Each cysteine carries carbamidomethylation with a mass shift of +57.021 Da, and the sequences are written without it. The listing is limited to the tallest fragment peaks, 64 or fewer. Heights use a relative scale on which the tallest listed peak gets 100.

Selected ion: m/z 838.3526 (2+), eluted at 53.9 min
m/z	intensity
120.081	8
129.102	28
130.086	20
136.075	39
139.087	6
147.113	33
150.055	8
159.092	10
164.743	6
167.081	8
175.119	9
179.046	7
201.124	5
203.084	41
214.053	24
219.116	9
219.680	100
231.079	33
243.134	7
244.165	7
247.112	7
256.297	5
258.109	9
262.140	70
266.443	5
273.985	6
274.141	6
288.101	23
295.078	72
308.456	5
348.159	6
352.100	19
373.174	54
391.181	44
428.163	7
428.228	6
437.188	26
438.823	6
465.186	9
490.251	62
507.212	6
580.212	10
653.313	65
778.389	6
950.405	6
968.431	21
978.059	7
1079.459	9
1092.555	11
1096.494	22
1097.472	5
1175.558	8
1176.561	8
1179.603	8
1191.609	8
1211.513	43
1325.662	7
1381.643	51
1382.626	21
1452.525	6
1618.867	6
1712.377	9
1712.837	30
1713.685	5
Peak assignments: y1-H2O (129.102); y1-NH3 (130.086); imm Y (136.075); y1 (147.113); imm W (159.092); b2-CH4SO (231.079); internal QE (258.109); y2 (262.140); b3-CH4SO (288.101); b2 (295.078); b3 (352.100); y3-H2O (373.174); y3 (391.181); a4 (437.188); b4 (465.186); y4 (490.251); internal YVED (507.212); b5 (580.212); y5 (653.313); y7 (968.431); y8-NH3 (1079.459); y8 (1096.494); y9 (1211.513)
ID: M(ox)M(ox)GLDQEWYVEDK
ID confidence: 0.99
Modifications: oxidation on M1 and oxidation on M2
Formula: C72H106N16O26S2
Theoretical neutral mass: 1674.6906 Da
Error: +0.1 ppm
Explained intensity: 59%
Backbone bonds with an ion: 10 of 12
Protein match: Larval serum protein 1 gamma chain (Lsp1gamma, P11997)
Protein positions: 224-236
Protein's organism: Drosophila melanogaster
Residues whose order the peaks leave open: E7-W8

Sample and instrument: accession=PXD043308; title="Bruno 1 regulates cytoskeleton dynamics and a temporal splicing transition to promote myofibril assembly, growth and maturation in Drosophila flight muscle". The sample was obtained from Drosophila melanogaster. Conditions of this sample: material: flight muscle. The digesting enzyme was trypsin. The spectra come from Q Exactive HF, and fragmentation was by HCD.